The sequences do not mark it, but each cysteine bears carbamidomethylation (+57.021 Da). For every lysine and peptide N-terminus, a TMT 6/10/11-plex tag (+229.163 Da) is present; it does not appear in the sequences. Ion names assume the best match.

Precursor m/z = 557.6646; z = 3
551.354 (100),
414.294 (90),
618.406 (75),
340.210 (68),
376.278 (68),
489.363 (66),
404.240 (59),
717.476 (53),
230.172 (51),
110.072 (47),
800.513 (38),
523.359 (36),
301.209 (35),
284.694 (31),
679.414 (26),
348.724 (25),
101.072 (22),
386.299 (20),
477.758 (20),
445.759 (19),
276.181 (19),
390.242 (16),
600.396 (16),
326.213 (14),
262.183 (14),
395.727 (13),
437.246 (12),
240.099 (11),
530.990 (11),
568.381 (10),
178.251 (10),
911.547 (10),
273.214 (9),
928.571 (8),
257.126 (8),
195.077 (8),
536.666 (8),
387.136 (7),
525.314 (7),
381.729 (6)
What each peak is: y1 +K (376.278), y2 +L (489.363), y3 +E (618.406), y4 +V (717.476), b1 +A (301.209), b2 +L (414.294), b3 +H (551.354), b3++ (276.181), b4 +Q (679.414), b4++ (340.210), b5++ +Q (404.240), b6++ +M(+15.99) (477.758), y3-H2O (600.396), y5-CH4SO (800.513), y6-CH4SO (928.571), b5-NH3++ (395.727), a1 (273.214), a2 (386.299), a3 (523.359), internal QQ (257.126), Q immonium (101.072), H immonium (110.072), whole tag (230.172)
Leading candidate: ALHQQM(+15.99)VELK (secure, 99%)
Elemental formula: C68[13C]8H129N17[15N]2O20S
Matched intensity: 81%
Cleavages seen: 9 of 9
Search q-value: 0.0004
Protein's organism: Desulfitobacterium hafniense

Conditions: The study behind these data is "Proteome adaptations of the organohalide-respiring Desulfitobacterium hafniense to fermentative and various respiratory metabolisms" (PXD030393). Taxon: Desulfitobacterium hafniense DCB-2. The sample: strain: DCB-2; material: cells; extract: OFF-Gel peptide fraction; fraction: 09. The digest was prepared with trypsin. The measurements used Orbitrap Fusion Lumos as the mass spectrometer and HCD for fragmentation.